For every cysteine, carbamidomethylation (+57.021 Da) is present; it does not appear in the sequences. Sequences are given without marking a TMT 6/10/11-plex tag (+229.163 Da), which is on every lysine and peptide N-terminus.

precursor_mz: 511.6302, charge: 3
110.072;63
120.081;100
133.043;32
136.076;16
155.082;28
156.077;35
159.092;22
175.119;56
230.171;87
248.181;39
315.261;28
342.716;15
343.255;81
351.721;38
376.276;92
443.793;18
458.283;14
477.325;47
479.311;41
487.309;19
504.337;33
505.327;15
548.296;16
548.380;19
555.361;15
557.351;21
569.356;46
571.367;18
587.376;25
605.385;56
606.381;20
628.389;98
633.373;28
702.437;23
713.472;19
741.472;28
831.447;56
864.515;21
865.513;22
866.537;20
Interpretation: IPEFDPGATK - almost certain, 99%
Molecular formula: C65[13C]8H115N13[15N]2O20
Explained intensity: 49%
Bond coverage: 6 of 9
Source protein: Rcor3 protein (Rcor3, B5DFE7)
Residues: 67-76
Organism: Rattus norvegicus
Explained peaks: 376.276 y1, 477.325 y2, 605.385 y4, 702.437 y5, 351.721 y5(2+), 343.255 b1, 569.356 b3, 831.447 b5, 587.376 y4-18, 342.716 y5-18(2+), 315.261 a1, 155.082 int PG, 120.081 imm F, 230.171 tag ion

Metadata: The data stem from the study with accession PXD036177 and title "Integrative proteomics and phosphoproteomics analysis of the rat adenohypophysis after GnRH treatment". Material from Rattus norvegicus was analysed. Experimental condition: material: adenohypophysis; multiplexed conditions: negative control and GnRH (gonadorelin) treated. The proteins underwent trypsin digestion. Acquired on Q Exactive HF with HCD.